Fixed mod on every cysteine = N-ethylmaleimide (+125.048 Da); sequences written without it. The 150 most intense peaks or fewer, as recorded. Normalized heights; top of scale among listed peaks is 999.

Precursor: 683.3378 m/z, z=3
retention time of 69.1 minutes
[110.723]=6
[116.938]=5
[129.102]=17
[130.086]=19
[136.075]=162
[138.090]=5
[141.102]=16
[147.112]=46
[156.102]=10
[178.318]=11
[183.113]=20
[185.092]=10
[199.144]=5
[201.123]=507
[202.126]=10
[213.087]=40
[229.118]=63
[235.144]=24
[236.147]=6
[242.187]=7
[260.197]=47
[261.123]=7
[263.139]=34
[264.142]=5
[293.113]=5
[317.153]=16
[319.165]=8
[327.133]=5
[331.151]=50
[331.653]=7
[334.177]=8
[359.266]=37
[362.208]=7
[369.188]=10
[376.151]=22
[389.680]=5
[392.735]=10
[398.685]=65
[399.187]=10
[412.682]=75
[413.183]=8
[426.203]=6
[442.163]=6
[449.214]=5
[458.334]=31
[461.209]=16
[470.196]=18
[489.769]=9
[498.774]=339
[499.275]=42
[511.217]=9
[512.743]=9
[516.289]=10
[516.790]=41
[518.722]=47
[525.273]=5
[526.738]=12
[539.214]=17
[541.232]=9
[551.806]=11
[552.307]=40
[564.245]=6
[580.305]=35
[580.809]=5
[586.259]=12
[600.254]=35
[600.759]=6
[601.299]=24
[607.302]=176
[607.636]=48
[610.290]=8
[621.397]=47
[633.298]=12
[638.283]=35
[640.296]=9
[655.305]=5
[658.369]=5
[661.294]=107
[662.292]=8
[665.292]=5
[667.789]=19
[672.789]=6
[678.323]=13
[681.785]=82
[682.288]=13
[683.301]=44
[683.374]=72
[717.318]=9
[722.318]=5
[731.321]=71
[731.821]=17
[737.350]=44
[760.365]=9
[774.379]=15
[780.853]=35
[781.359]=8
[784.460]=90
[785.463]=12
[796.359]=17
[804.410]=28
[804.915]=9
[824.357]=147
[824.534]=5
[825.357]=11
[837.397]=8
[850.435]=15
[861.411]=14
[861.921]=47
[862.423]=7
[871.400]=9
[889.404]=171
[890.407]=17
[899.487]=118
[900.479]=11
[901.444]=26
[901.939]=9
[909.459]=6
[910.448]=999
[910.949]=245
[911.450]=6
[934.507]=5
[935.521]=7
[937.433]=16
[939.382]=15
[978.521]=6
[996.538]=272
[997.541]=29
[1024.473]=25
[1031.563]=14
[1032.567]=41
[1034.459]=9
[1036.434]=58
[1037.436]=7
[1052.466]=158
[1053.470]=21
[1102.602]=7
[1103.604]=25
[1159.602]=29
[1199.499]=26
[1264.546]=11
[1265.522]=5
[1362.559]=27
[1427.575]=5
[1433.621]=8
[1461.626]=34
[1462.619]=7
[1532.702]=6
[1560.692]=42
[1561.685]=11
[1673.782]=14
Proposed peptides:
1. DLPDRYEYPDYYVVIK - 99%
Modifications: none
Calculated monoisotopic mass: 2046.9939 Da
Matched intensity: 76%
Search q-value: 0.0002
Precursor neutral mass: 2046.992 Da
Residues the ladder does not order: D1-L2, R5-Y6
Peak labels:
m/z 910.448: y14++
m/z 201.123: a2
m/z 498.774: y8++
m/z 996.538: y8
m/z 910.949: y14++ iso1
m/z 607.302: y14+++
m/z 889.404: b7
m/z 136.075: imm. Y
m/z 1052.466: b8
m/z 824.357: int(PDRYEY)
m/z 899.487: y7
m/z 661.294: int(PDRYE)
m/z 784.460: y6
m/z 229.118: b2
m/z 607.636: y14+++ iso1
m/z 260.197: y2
m/z 621.397: y5
m/z 861.921: y13++
m/z 147.112: y1
m/z 737.350: int(PDYYVV)
m/z 499.275: y8++ iso1
m/z 213.087: int(PD)
m/z 359.266: y3
m/z 638.283: int(PDYYV)
m/z 580.305: y9++
m/z 263.139: int(YV)
m/z 458.334: y4
m/z 997.541: y8 iso1
m/z 1159.602: y9
m/z 804.410: y12++
m/z 901.444: y14-H2O++
m/z 1024.473: a8
m/z 235.144: int(YV-CO)
m/z 376.151: int(YPD)
m/z 1053.470: b8 iso1
m/z 130.086: y1-NH3
m/z 890.407: b7 iso1
m/z 539.214: int(YPDY)
m/z 129.102: y1-H2O
m/z 861.411: a7
m/z 785.463: y6 iso1
m/z 526.738: b8++
m/z 825.357: int(PDRYEY) iso1
m/z 1264.546: b10
m/z 185.092: int(PD-CO)
m/z 202.126: a2 iso1
m/z 392.735: y6++
m/z 369.188: int(PDR)
m/z 1034.459: b8-H2O
m/z 871.400: b7-H2O
m/z 901.939: y14-H2O++ iso1
m/z 541.232: int(DYYV)
m/z 760.365: b6
m/z 804.915: y12++ iso1
m/z 489.769: y8-H2O++
m/z 662.292: int(PDRYE) iso1
m/z 862.423: y13++ iso1
m/z 261.123: int(YP)
m/z 242.187: y2-H2O
m/z 362.208: int(YVV)
m/z 236.147: int(YV-CO) iso1
m/z 426.203: int(YYV)
m/z 442.163: int(DYY)
m/z 911.450: y14++ iso2
m/z 978.521: y8-H2O
m/z 564.245: int(DRYE)
m/z 525.273: int(YYVV)
m/z 327.133: int(YY)
m/z 580.809: y9++ iso1
m/z 293.113: int(YE)
m/z 264.142: int(YV) iso1
m/z 199.144: int(VV)
m/z 449.214: int(RYE)

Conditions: The study's record names Yarrowia lipolytica and Rhodotorula toruloides. Recorded for this sample: strain: IFO0880; material: cells; method: label-free data-dependent acquisition, Orbitrap Fusion Lumos. The proteins had been digested by trypsin. Spectra were acquired by HCD fragmentation.